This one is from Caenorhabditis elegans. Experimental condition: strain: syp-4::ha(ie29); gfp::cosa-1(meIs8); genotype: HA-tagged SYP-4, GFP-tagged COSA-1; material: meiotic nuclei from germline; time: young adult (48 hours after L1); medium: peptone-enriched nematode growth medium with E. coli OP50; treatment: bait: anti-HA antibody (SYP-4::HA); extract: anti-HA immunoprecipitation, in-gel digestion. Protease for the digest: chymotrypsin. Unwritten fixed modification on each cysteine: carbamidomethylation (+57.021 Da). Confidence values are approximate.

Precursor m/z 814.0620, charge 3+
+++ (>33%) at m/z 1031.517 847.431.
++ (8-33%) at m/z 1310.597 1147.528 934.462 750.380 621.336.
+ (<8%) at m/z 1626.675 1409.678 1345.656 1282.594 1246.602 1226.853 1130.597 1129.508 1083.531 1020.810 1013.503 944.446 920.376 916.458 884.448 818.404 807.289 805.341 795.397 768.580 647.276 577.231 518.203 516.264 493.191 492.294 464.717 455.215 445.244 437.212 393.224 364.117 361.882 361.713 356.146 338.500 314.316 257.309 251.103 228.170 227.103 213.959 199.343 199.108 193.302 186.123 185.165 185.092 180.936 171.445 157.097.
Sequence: VKLSEM[Oxidation]NVDDYVPSPEEVRAF (99%)
PTMs: oxidation on M6; Molecular formula: C107H166N26O37S; Mass error: +0.6 ppm; Source protein: Nucleoporin SEH1 (npp-18, O45933); Species: Caenorhabditis elegans
Fragment assignments: 1031.517 y9+, 847.431 y7+, 1147.528 b10+, 934.462 y8+, 750.380 y6+, 621.336 y5+, 1310.597 b11+, 492.294 y4+, 157.097 internal PS-CO, 1013.503 y9-H2O+, 185.092 internal PS, 356.146 internal PEE, 516.264 y9++, 1083.531 b10-CH4SO+, 227.103 internal PE, 1246.602 b11-CH4SO+, 455.215 internal PEEV, 818.404 b7+, 1282.594 a11+, 1345.656 b12-CH4SO+, 1130.597 y10+, 199.108 internal PE-CO, 1409.678 b12+, 493.191 internal VDDY, 1129.508 b10-H2O+, 393.224 y3+, 916.458 y8-H2O+, 228.170 b2+, 364.117 internal SEM[Oxidation]